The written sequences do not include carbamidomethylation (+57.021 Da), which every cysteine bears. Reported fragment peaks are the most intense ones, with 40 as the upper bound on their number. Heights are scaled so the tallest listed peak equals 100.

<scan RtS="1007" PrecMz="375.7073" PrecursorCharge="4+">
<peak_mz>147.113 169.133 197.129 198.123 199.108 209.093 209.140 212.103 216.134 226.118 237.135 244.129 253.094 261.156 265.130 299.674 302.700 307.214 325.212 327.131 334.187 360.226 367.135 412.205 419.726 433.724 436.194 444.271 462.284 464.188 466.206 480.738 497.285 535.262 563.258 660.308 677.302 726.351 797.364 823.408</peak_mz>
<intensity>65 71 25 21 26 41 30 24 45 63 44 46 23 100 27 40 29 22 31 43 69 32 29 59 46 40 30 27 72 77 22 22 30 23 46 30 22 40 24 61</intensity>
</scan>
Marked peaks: 147.113 [y1]; 198.123 [b2-18]; 199.108 [b2-17]; 216.134 [b2]; 244.129 [y2-17]; 261.156 [y2]; 327.131 [int(PND)]; 334.187 [int(PVH)]; 360.226 [y3]; 367.135 [int(NDH)]; 412.205 [y7^2]; 462.284 [int(KPVH)]; 464.188 [int(HPND)]; 466.206 [int(NDHV)]; 480.738 [y8^2]; 497.285 [y4]; 563.258 [int(PNDHV)]; 660.308 [int(PVHPND)]; 677.302 [int(PNDHVN)]; 726.351 [y6]; 823.408 [y7]
Interpretation: SKKPVHPNDHVNK (99%)
Elemental formula: C65H106N22O19
Precursor mass error: -0.2 ppm
Cleavages seen: 8 of 12
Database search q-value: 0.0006
Observed mass: 1498.800 Da
Residues the ladder does not order: S1-K2, K3-V5, N8-D9

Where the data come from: Origin (species): Equus caballus. The enzyme used for digestion was trypsin. MS/MS fragmentation: HCD.